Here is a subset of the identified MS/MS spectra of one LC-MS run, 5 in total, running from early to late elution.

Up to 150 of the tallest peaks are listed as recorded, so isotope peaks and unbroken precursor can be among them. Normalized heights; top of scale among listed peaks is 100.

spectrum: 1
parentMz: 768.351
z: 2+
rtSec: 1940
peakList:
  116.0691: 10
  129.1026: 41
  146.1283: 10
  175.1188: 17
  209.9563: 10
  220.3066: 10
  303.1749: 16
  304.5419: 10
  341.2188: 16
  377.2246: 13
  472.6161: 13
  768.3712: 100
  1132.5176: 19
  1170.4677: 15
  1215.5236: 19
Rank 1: KQM(ox)LAEEEEEQR
Probability correct: 90%
Competing matches: none close
Molecular formula: C61H102N18O26S | Matched intensity: 22%
Annotated peaks:
  175.1188 y1
  303.1749 y2
  1132.5176 y9
  1215.5236 b10-H2O

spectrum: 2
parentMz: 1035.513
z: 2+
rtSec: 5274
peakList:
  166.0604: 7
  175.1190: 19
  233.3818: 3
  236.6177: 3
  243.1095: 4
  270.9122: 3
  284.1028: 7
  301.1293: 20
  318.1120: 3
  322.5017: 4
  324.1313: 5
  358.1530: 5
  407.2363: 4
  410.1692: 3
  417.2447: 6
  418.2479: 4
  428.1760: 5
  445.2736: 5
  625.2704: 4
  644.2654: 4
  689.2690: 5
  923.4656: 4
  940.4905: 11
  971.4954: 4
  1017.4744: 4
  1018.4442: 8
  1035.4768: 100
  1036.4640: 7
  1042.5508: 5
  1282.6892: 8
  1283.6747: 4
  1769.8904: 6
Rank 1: YHGEMAVLQTPGAGNQLQR
Probability correct: 90%
Competing matches: none close
Molecular formula: C88H140N28O28S | Matched intensity: 32%
Annotated peaks:
  175.1190 y1
  243.1095 internal-NQ
  301.1293 b2
  318.1120 internal-GEM
  324.1313 internal-HGE
  358.1530 b3
  689.2690 b6
  923.4656 y9-NH3
  940.4905 y9
  1282.6892 y12
  1769.8904 y17

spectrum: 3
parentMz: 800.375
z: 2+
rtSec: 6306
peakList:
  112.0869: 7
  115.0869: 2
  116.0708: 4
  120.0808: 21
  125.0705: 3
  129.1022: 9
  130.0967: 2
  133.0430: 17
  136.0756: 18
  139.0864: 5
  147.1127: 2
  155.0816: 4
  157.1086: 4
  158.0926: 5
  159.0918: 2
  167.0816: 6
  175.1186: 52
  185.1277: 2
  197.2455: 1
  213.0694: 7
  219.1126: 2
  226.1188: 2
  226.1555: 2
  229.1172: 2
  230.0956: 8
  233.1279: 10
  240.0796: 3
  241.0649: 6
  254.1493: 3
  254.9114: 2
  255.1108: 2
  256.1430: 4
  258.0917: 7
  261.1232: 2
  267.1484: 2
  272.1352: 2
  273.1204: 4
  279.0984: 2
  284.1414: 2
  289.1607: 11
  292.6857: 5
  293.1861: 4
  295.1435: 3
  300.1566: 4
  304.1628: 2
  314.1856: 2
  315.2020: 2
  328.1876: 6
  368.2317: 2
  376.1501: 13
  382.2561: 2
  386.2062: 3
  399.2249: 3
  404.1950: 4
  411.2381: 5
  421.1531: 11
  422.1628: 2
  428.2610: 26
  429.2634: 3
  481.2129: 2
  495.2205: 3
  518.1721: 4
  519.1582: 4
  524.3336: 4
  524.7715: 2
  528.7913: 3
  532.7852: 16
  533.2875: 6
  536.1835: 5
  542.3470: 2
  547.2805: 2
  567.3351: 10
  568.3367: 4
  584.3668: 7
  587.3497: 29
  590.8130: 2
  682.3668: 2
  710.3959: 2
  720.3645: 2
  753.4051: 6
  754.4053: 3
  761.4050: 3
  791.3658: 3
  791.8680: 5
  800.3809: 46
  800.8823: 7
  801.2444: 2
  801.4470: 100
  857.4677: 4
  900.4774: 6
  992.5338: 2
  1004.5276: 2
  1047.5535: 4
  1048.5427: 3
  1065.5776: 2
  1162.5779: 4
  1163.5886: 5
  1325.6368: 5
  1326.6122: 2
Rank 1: C(cam)PYDFFADRPGVR
Probability correct: 99%
Competing matches: none close
Molecular formula: C72H102N20O20S | Matched intensity: 48%
Annotated peaks:
  112.0869 R-NH3 immonium
  120.0808 F immonium
  133.0430 a1
  136.0756 Y immonium
  155.0816 internal-PG
  157.1086 y1-H2O
  158.0926 y1-NH3
  175.1186 y1
  219.1126 internal-FA
  230.0956 a2
  233.1279 internal-PY-CO
  240.0796 b2-H2O
  254.1493 internal-PGV
  258.0917 b2
  261.1232 internal-PY
  267.1484 internal-FF-CO
  272.1352 internal-DR
  279.0984 internal-YD
  295.1435 internal-FF
  314.1856 y3-NH3
  376.1501 internal-PYD
  411.2381 y4-NH3
  421.1531 b3
  428.2610 y4
  429.2634 y4 M+1
  518.1721 b4-H2O
  532.7852 y9++
  533.2875 y9++ M+1
  536.1835 b4
  567.3351 y5-NH3
  568.3367 y5-NH3 M+1
  584.3668 y5
  682.3668 y6-NH3
  720.3645 y12++
  753.4051 y7-NH3
  754.4053 y7-NH3 M+1
  791.3658 precursor-H2O++
  791.8680 precursor-NH3++
  900.4774 y8-NH3
  1047.5535 y9-NH3
  1162.5779 y10-NH3
  1163.5886 y10-NH3 M+1
  1325.6368 y11-NH3

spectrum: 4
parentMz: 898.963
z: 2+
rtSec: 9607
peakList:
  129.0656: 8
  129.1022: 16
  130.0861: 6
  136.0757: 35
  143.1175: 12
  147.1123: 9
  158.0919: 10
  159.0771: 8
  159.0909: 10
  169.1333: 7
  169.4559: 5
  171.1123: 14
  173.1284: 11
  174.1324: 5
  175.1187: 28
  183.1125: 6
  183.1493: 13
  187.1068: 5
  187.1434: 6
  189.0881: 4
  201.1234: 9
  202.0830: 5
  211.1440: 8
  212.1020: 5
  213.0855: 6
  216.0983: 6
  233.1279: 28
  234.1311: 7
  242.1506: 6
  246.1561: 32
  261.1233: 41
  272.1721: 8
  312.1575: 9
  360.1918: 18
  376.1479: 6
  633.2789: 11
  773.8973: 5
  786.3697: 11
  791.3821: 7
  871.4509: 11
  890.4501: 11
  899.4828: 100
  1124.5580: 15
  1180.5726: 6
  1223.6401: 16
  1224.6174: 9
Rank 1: VDPYVVAYVTSLEDAR
Probability correct: 90%
Competing matches: none close
Molecular formula: C81H125N19O27 | Matched intensity: 31%
Annotated peaks:
  136.0757 Y immonium
  158.0919 y1-NH3
  175.1187 y1
  187.1068 a2
  246.1561 y2
  312.1575 b3
  360.1918 internal-PYV
  376.1479 internal-DPY
  791.3821 y7
  890.4501 y8
  1124.5580 y10
  1223.6401 y11

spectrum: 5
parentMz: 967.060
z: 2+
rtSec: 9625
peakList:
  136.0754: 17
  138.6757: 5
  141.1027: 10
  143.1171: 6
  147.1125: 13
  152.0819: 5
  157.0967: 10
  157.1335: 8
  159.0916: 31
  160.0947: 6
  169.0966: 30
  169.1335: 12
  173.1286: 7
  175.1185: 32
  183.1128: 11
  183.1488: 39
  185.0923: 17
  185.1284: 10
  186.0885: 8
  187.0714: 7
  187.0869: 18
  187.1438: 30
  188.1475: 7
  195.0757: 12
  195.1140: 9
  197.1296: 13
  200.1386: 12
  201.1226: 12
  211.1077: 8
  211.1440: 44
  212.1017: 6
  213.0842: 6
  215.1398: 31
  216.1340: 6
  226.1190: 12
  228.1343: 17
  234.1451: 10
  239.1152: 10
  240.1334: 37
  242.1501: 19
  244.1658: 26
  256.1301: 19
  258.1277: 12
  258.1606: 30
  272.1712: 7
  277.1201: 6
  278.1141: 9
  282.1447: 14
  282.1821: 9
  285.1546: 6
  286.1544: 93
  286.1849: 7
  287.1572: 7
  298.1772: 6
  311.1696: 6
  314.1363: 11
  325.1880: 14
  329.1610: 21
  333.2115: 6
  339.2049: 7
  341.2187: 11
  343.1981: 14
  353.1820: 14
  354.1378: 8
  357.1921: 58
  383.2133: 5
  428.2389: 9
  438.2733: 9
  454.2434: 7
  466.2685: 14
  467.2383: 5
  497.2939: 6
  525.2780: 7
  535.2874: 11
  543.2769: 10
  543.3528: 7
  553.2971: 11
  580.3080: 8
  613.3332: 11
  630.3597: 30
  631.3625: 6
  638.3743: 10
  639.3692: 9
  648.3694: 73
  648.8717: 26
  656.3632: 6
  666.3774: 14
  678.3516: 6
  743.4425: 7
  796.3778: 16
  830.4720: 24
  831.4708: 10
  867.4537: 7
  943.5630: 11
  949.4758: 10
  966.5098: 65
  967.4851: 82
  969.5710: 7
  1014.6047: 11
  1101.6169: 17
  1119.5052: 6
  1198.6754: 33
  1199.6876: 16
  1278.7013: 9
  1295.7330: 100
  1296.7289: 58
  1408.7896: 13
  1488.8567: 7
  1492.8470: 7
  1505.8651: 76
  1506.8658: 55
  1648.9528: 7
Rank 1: VWAAPLPPSAISLPSSALR
Probability correct: 99%
Competing matches: none close
Molecular formula: C90H145N23O24 | Matched intensity: 61%
Annotated peaks:
  141.1027 internal-AP-CO
  157.0967 internal-PS-CO
  157.1335 internal-AI-CO
  159.0916 W immonium
  160.0947 W immonium M+1
  169.0966 internal-AP
  173.1286 internal-IS-CO
  175.1185 y1
  183.1128 internal-IS-H2O
  183.1488 internal-PL-CO
  185.0923 internal-PS
  185.1284 internal-AI
  195.1140 internal-PP
  201.1226 internal-IS
  211.1440 internal-PL
  240.1334 internal-AAP
  256.1301 internal-PSA
  258.1606 a2
  282.1447 internal-PPS
  282.1821 internal-APL
  286.1544 b2
  287.1572 b2 M+1
  298.1772 internal-SLP
  329.1610 internal-WAA
  353.1820 internal-PPSA
  357.1921 b3
  466.2685 internal-PPSAI
  525.2780 b5
  553.2971 internal-PPSAIS
  613.3332 y6-NH3
  630.3597 y6
  631.3625 y6 M+1
  638.3743 b6
  639.3692 y13-H2O++
  648.3694 y13++
  648.8717 y13++ M+1
  743.4425 y7
  830.4720 y8
  831.4708 y8 M+1
  943.5630 y9
  1014.6047 y10
  1101.6169 y11
  1198.6754 y12
  1199.6876 y12 M+1
  1278.7013 y13-NH3
  1295.7330 y13
  1296.7289 y13 M+1
  1488.8567 y15-NH3
  1505.8651 y15
  1506.8658 y15 M+1

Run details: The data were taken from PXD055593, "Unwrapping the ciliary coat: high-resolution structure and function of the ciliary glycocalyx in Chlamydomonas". The sample derives from Chlamydomonas reinhardtii. The study characterises the ciliary glycocalyx of Chlamydomonas reinhardtii, whose main component is the mucin-like glycoprotein FMG1B, using cryo-EM, cryo-ET and proteomics, and compares wild type with fmg1b and fmg1a-fmg1b mutants. The runs deposited here are in-source CID LC-MS/MS analyses of isolated cilia from the wild-type strain, used to identify N-glycosites of FMG1B. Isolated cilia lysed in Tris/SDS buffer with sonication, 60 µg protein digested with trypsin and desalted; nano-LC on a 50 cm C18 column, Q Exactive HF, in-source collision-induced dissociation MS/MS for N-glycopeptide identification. Conditions of this sample: strain: M32; genotype: wild type; material: isolated cilia. The protein sample was treated with trypsin for digestion. Acquired on Q Exactive HF with HCD.